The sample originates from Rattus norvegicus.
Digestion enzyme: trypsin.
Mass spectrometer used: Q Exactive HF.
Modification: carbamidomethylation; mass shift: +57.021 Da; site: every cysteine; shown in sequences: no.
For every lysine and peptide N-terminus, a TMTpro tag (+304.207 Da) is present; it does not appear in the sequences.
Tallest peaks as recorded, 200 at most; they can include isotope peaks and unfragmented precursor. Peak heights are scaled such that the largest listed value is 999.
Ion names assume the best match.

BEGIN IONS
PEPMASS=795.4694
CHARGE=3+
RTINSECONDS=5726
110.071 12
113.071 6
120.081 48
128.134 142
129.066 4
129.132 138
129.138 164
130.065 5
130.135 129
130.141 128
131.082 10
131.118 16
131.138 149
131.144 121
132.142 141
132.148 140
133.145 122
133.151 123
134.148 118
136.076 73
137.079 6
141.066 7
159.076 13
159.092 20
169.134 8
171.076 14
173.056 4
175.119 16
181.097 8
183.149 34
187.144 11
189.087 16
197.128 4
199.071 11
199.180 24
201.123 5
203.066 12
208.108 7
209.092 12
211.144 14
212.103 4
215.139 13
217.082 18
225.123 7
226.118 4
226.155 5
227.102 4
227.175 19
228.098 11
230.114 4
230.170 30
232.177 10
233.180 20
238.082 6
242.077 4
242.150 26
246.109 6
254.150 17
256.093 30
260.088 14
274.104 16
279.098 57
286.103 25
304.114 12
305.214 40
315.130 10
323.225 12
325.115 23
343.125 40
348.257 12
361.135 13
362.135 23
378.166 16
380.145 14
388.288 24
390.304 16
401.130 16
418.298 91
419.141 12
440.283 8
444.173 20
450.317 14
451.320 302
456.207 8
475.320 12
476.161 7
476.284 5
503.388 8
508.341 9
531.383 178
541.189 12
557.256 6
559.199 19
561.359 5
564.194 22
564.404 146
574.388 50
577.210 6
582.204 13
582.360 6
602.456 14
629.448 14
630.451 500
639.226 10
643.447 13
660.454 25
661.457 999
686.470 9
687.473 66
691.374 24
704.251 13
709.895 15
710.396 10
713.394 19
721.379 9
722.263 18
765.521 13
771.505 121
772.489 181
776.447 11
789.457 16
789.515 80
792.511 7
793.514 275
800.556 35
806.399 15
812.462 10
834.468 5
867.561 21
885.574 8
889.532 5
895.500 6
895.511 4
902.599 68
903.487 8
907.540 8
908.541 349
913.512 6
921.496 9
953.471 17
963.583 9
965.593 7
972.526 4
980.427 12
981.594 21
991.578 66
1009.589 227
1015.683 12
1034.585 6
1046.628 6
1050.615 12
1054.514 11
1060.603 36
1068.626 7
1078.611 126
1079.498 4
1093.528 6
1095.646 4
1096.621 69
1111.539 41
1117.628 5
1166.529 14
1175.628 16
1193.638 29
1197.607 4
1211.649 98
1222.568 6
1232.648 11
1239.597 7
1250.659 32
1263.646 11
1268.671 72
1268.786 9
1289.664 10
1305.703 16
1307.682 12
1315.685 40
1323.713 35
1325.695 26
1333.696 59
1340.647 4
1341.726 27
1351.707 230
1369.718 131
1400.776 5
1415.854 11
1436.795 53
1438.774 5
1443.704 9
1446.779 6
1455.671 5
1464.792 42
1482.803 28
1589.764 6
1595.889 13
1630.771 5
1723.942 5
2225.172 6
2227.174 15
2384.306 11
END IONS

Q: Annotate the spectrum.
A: 451.320 = y1; 564.404 = y2; 661.457 = y3; 789.515 = y4; 902.599 = y5; 1015.683 = y6; 508.341 = y6++; 418.298 = b1; 531.383 = b2; 630.451 = b3; 793.514 = b4; 908.541 = b5; 1009.589 = b6; 1096.621 = b7; 1211.649 = b8; 1268.671 = b9; 1369.718 = b10; 1482.803 = b11; 1595.889 = b12; 1723.942 = b13; 643.447 = y3-H2O; 771.505 = y4-H2O; 772.489 = y4-NH3; 885.574 = y5-NH3; 991.578 = b6-H2O; 1078.611 = b7-H2O; 1193.638 = b8-H2O; 1250.659 = b9-H2O; 1351.707 = b10-H2O; 1464.792 = b11-H2O; 390.304 = a1; 503.388 = a2; 602.456 = a3; 765.521 = a4; 981.594 = a6; 1068.626 = a7; 1341.726 = a10; 131.082 = int GT-CO; 141.066 = int GT-H2O; 159.076 = int GT; 171.076 = int TS-H2O; 173.056 = int DG; 183.149 = int PL-CO; 187.144 = int TL-CO; 189.087 = int TS; 197.128 = int TL-H2O; 199.071 = int DT-H2O; 199.180 = int LL-CO; 203.066 = int SD; 211.144 = int PL; 215.139 = int TL; 217.082 = int DT; 226.118 = int QP; 227.175 = int LL; 242.077 = int SDG-H2O; 242.150 = int LQ; 256.093 = int DGT-H2O; 260.088 = int SDG; 274.104 = int DGT; 279.098 = int YD; 286.103 = int DTS-H2O; 304.114 = int DTS; 361.135 = int TSDG; 362.135 = int YDT-H2O; 378.166 = int VYD; 380.145 = int YDT; 419.141 = int DTSD; 136.076 = imm Y; 305.214 = cleaved tag; 128.134 = reporter ion; 129.132 = reporter ion; 129.138 = reporter ion; 130.135 = reporter ion; 130.141 = reporter ion; 131.138 = reporter ion; 131.144 = reporter ion; 132.142 = reporter ion; 132.148 = reporter ion; 133.145 = reporter ion; 133.151 = reporter ion; 134.148 = reporter ion; 137.079 = imm Y isotope

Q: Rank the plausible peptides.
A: {"LLVYDTSDGTLLQPLK": "firm"}
Probably mixed in: SSNQLSWLSVSMDAALGCR [z=3] - 175.119 = y1; 721.379 = b4; 834.468 = b5; 921.496 = b6; 980.427 = y9; 1079.498 = y10; 1166.529 = y11